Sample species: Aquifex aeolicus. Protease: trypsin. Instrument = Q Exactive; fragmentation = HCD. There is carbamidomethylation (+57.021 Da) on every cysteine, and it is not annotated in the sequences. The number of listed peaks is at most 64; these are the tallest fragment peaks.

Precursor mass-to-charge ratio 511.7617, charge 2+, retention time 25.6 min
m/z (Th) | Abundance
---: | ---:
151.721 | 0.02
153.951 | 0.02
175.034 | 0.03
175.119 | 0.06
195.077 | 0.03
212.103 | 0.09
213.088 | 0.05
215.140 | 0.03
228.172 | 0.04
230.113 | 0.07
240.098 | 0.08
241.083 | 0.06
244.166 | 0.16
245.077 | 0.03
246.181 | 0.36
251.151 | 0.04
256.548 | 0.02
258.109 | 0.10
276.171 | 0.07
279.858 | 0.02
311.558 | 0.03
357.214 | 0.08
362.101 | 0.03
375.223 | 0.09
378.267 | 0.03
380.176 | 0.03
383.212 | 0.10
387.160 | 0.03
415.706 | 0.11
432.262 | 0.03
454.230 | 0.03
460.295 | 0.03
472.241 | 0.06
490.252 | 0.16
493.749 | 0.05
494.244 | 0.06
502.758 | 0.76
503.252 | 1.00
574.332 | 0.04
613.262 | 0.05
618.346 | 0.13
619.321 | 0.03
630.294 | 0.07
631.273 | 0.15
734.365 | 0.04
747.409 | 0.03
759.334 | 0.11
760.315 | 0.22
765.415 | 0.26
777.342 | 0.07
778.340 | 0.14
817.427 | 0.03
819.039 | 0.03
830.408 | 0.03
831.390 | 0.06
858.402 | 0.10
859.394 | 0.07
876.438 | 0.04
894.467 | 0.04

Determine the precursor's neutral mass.
The neutral mass is 1021.509 Da, from (m/z − 1.00728) × 2.

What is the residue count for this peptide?
A total of 8 residues.

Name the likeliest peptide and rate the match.
- QEFKDEVK: very high, 99%

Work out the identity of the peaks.
228.172: y2-H2O+
230.113: a2+
240.098: b2-H2O+
241.083: b2-NH3+
245.077: internal-DE
246.181: y2+
258.109: b2+
276.171: internal-FK
357.214: y3-H2O+
375.223: y3+
383.212: y6++
472.241: y4-H2O+
490.252: y4+
502.758: precursor-H2O++
503.252: precursor-NH3++
618.346: y5+
630.294: b5-H2O+
631.273: b5-NH3+
747.409: y6-H2O+
759.334: b6-H2O+
760.315: b6-NH3+
765.415: y6+
777.342: b6+
858.402: b7-H2O+

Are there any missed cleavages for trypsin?
After K4; 1 in total.

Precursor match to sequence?
Using the theoretical m/z of 511.7613, one obtains an error of +0.8 ppm.

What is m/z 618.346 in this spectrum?
You are looking at y5+ at m/z 618.346, which corresponds to the last 5 residues (KDEVK), charge 1+.

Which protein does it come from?
NADH-quinone oxidoreductase subunit C/D 2 (nuoC2, O67335), residues 14 to 21.